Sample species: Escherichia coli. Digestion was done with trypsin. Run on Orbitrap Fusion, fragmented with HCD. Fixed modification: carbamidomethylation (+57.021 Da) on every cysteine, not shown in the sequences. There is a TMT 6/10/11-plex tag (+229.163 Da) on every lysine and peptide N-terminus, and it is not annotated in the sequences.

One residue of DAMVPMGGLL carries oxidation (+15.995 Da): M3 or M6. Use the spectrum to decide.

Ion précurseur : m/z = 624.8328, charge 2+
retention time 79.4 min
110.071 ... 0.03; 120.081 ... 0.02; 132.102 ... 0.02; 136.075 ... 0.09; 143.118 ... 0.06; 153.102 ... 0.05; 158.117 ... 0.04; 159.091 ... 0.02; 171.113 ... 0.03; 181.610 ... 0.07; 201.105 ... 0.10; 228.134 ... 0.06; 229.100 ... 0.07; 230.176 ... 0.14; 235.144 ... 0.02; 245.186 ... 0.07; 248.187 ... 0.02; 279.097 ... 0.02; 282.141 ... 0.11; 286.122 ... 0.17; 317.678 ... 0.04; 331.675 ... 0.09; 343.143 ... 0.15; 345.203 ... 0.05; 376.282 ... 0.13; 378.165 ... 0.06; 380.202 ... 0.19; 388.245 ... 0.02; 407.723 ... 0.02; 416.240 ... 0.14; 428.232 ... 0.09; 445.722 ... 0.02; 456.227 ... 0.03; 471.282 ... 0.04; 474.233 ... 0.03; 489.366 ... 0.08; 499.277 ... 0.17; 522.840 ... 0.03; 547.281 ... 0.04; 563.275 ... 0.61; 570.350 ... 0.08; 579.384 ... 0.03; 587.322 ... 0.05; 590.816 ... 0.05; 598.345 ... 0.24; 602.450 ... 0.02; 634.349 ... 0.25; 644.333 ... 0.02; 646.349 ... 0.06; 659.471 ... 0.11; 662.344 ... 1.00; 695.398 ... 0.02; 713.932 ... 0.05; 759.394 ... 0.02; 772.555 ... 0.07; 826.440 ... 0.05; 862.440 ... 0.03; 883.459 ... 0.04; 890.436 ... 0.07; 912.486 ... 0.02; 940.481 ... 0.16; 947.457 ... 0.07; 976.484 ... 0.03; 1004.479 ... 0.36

Result: site M3, DAM(ox)VPMGGLL. On the basis of b3 at 563.275, y6 at 587.322 and b4 at 662.344, the site that fits is M3, not M6.

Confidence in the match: confident
Matched peaks: 132.102 y1, 143.118 internal GL-CO, 171.113 internal GL, 201.105 internal PM-CO, 228.134 internal GGL, 229.100 internal PM, 245.186 y2, 286.122 internal PMG, 343.143 internal PMGG, 345.203 b1, 388.245 a2, 416.240 b2, 456.227 internal PMGGL, 499.277 b3-CH4SO, 563.275 b3, 587.322 y6, 598.345 b4-CH4SO, 634.349 a4, 644.333 b4-H2O, 662.344 b4, 695.398 b5-CH4SO, 759.394 b5, 826.440 b6-CH4SO, 862.440 a6, 883.459 b7-CH4SO, 890.436 b6, 940.481 b8-CH4SO, 947.457 b7, 976.484 a8, 1004.479 b8